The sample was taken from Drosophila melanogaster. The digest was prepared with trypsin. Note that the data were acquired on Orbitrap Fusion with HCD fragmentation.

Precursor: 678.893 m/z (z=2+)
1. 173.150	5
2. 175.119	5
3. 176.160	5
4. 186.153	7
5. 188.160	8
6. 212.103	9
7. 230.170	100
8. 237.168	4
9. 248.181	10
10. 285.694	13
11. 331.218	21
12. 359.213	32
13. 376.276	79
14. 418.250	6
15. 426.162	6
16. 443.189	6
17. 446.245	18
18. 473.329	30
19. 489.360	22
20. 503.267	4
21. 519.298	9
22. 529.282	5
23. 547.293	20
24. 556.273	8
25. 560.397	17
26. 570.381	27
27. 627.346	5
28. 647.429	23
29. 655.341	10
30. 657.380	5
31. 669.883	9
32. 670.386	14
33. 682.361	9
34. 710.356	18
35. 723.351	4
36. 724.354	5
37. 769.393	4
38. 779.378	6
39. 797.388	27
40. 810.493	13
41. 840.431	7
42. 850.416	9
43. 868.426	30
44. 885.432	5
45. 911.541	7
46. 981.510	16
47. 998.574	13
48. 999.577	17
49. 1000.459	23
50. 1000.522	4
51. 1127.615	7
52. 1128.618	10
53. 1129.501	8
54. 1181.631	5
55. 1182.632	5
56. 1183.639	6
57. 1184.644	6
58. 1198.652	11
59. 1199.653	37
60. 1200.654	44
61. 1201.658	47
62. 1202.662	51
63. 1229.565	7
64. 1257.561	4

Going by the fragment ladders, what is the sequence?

Precursor: m/z 678.893; charge: 2+; neutral mass: 1355.771 Da.

y series, C-terminal residue first, counted from water plus a proton (19.018):
y1 376.276: +357.258 = K(+229.16)
y2 489.360: +113.084 = L/I
y3 560.397: +71.037 = A
y4 647.429: +87.032 = S
y5 810.493: +163.064 = Y
y6 911.541: +101.048 = T
y7 998.574: +87.033 = S
Last y ion to MH+: 358.20 = E with the terminal +229.16

We read the b series from the N-terminus, starting from a proton (1.007):
b1 359.213: +358.206 = E with the terminal +229.16
b2 446.245: +87.032 = S
b3 547.293: +101.048 = T
b4 710.356: +163.063 = Y
b5 797.388: +87.032 = S
b6 868.426: +71.038 = A
b7 981.510: +113.084 = L/I
Spacing between the final b ion and MH+ minus water: 357.26 = K(+229.16)

So the match is [TMT6plex]-ESTYSAIK[TMT6plex], and its mass works out to 1355.770 Da. The masses do not tell L from I, so that choice is not read from the ladders.

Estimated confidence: 99%
Annotation: 230.170 = cleaved tag | 331.218 = a1 | 359.213 = b1 | 376.276 = y1 | 418.250 = a2 | 446.245 = b2 | 489.360 = y2 | 519.298 = a3 | 529.282 = b3-H2O | 547.293 = b3 | 560.397 = y3 | 647.429 = y4 | 669.883 = parent-H2O 2+ | 670.386 = parent-NH3 2+ | 682.361 = a4 | 710.356 = b4 | 769.393 = a5 | 779.378 = b5-H2O | 797.388 = b5 | 810.493 = y5 | 840.431 = a6 | 850.416 = b6-H2O | 868.426 = b6 | 911.541 = y6 | 981.510 = b7 | 998.574 = y7 | 999.577 = y7 isotope